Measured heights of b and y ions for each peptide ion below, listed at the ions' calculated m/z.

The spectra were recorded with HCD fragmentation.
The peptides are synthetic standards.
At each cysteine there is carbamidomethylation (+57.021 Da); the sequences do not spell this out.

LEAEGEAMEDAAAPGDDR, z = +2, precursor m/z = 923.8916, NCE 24
175.119 2 y1+
243.134 5 b2+
290.146 4 y2+
314.171 3 b3+
405.173 1 y3+
443.214 4 b4+
462.194 2 y4+
500.235 2 b5+
559.247 100 y5+
629.278 7 b6+
630.284 36 y6+
700.315 9 b7+
701.321 14 y7+
767.310 3 y15++
772.358 8 y8+
802.828 9 y16++
831.355 7 b8+
887.385 10 y9+
960.398 5 b9+
1016.428 14 y10+
1075.425 4 b10+
1146.462 6 b11+
1147.468 14 y11+
1217.499 16 b12+
1218.505 18 y12+
1288.536 26 b13+
1347.548 2 y13+
1404.570 5 y14+
1604.649 1 y16+

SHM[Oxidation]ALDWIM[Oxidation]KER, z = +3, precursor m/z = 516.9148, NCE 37
175.119 47 y1+
216.632 2 y3++
225.098 100 b2+
290.150 6 y4++
304.162 19 y2+
346.692 6 y5++
372.134 19 b3+
429.184 2 b7++
432.257 40 y3+
439.731 11 y6++
443.171 23 b4+
497.245 5 y7++
553.787 6 y8++
556.255 13 b5+
579.292 61 y4+
589.305 9 y9++
662.823 2 y10++
671.282 45 b6+
692.376 22 y5+
731.352 2 y11++
857.361 12 b7+
878.455 8 y6+
993.482 9 y7+
1106.566 2 y8+

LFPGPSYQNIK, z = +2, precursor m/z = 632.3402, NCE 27
147.113 1 y1+
260.197 1 y2+
261.160 4 b2+
358.213 1 b3+
374.240 1 y3+
415.234 1 b4+
425.227 12 y7++
453.738 2 y8++
502.264 100 y9++
575.798 3 y10++
665.362 1 y5+
752.394 2 y6+
849.446 7 y7+
890.441 1 b8+
906.468 8 y8+
1003.521 15 y9+

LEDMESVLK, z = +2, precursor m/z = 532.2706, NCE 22
147.113 4 y1+
243.134 54 b2+
260.197 3 y2+
358.161 9 b3+
359.265 1 y3+
411.207 1 y7++
446.297 5 y4+
475.729 2 y8++
489.201 1 b4+
575.340 8 y5+
618.244 1 b5+
705.276 1 b6+
706.380 9 y6+
804.344 2 b7+
821.407 100 y7+
917.428 1 b8+
950.450 24 y8+

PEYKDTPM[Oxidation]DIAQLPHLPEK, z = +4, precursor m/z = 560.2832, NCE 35
147.113 69 y1+
187.108 7 y3++
227.103 76 b2+
276.155 7 y2+
312.179 12 y5++
360.706 52 y6++
367.671 6 b6++
373.208 96 y3+
390.166 14 b3+
416.198 7 b7++
486.292 42 y4+
502.266 20 y13+++
516.795 13 y9++
547.229 60 b9++
574.291 14 y15+++
584.947 11 b15+++
603.771 22 b10++
623.351 22 y5+
630.851 6 y11++
633.288 14 b5+
639.290 10 b11++
703.319 16 b12++
704.369 7 y12++
714.358 10 y18+++
720.404 100 y6+
734.336 18 b6+
752.895 8 y13++
833.488 15 y7+
961.547 10 y8+
1032.584 13 y9+
1093.451 6 b9+

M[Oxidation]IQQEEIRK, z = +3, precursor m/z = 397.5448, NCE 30
147.113 20 y1+
208.653 29 y3++
261.127 10 b2+
273.174 10 y4++
303.214 33 y2+
337.695 3 y5++
389.185 18 b3+
401.725 9 y6++
416.298 100 y3+
465.754 19 y7++
522.296 13 y8++
545.341 82 y4+
674.383 50 y5+
802.442 31 y6+
888.413 3 b7+

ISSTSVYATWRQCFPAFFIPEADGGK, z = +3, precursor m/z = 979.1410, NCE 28
147.113 5 y1+
201.123 16 b2+
261.156 22 y3+
376.183 12 y4+
447.220 12 y5+
624.817 8 y12++
673.315 100 y7+
698.351 7 y13++
786.399 17 y8+
920.446 9 y16++
933.468 16 y9+
1013.486 14 y17++
1064.010 18 y18++
1080.536 13 y10+
1099.528 13 y19++
1151.573 7 y11+
1181.060 32 y20++
1230.594 10 y21++
1248.626 31 y12+
1274.110 15 y22++
1324.634 7 y23++
1368.150 9 y24++
1411.666 8 y25++
1687.790 8 b14+

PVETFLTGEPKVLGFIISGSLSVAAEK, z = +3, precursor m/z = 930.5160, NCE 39
147.113 34 y1+
197.128 100 b2+
276.155 19 y2+
326.171 86 b3+
347.193 21 y3+
418.230 53 y4+
427.219 35 b4+
517.298 19 y5+
574.287 26 b5+
604.330 28 y6+
687.371 14 b6+
717.414 10 y7+
788.419 8 b7+
804.446 12 y8+
861.468 23 y9+
948.500 34 y10+
974.483 13 b9+
1061.584 22 y11+
1174.668 9 y12+
1298.699 7 b12+
1491.842 8 y15+

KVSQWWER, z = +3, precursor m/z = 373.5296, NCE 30
175.119 56 y1+
228.171 7 b2+
245.624 1 y3++
304.162 68 y2+
315.203 4 b3+
443.261 9 b4+
490.241 100 y3+
629.341 2 b5+
676.320 13 y4+

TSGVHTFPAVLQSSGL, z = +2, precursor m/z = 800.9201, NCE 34
132.102 21 y1+
189.087 2 b2+
189.123 49 y2+
246.108 2 b3+
276.155 17 y3+
345.177 18 b4+
363.187 17 y4+
414.206 4 b8++
449.725 14 b9++
482.236 34 b5+
491.246 7 y5+
499.259 20 b10++
555.801 5 b11++
583.283 38 b6+
604.330 4 y6+
730.352 68 b7+
827.405 5 b8+
871.488 6 y9+
898.442 70 b9+
997.510 100 b10+
1110.594 35 b11+
1238.653 10 b12+
1256.663 2 y12+
1325.685 2 b13+

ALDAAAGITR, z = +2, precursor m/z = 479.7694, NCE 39
175.119 29 y1+
185.128 42 b2+
276.167 8 y2+
300.155 39 b3+
371.193 5 b4+
389.251 4 y3+
442.230 1 b5+
446.272 34 y4+
517.309 54 y5+
588.346 54 y6+
659.383 62 y7+
774.410 100 y8+
887.495 2 y9+